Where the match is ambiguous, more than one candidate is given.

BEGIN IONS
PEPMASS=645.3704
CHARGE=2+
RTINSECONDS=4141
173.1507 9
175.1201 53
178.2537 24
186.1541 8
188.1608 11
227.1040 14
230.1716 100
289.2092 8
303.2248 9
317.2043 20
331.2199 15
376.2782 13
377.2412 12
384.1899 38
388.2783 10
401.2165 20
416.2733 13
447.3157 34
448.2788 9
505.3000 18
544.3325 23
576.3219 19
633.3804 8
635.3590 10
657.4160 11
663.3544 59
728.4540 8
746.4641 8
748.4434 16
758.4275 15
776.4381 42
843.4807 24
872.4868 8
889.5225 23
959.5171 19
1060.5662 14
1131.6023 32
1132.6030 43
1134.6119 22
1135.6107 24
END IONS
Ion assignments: y1 +R (175.1201), y3 +PE (401.2165), y8 (872.4868), y9 +S (959.5171), b1 +(tmt)-T (331.2199), b4 +SSA (576.3219), b5 +S (663.3544), b6 +L (776.4381), b7 +L (889.5225), y3-17 (384.1899), b6-18 (758.4275), a1 (303.2248), a5 (635.3590), a6 (748.4434), intact tag (230.1716)
Peptide call: (tmt)-TSSASLLPER, probability 99%
Mods: a TMT 6/10/11-plex tag on the N-terminus; Precursor error: +5.6 ppm; Share of listed intensity explained: 52%; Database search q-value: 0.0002; Protein match: Peptidoglycan glycosyltransferase (Dhaf_2771, B8FX76); Protein's organism: Desulfitobacterium hafniense

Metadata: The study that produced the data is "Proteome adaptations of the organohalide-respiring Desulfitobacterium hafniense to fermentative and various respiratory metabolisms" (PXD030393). The sample under study is from Desulfitobacterium hafniense DCB-2. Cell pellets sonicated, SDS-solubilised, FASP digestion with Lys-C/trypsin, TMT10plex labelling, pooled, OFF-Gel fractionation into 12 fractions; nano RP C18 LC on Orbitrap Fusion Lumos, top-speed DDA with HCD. Sample conditions: strain: DCB-2; material: cells; extract: OFF-Gel peptide fraction; fraction: 07. Proteins were subjected to digestion with trypsin. The mass spectrometer used was Orbitrap Fusion Lumos, with HCD as the fragmentation method.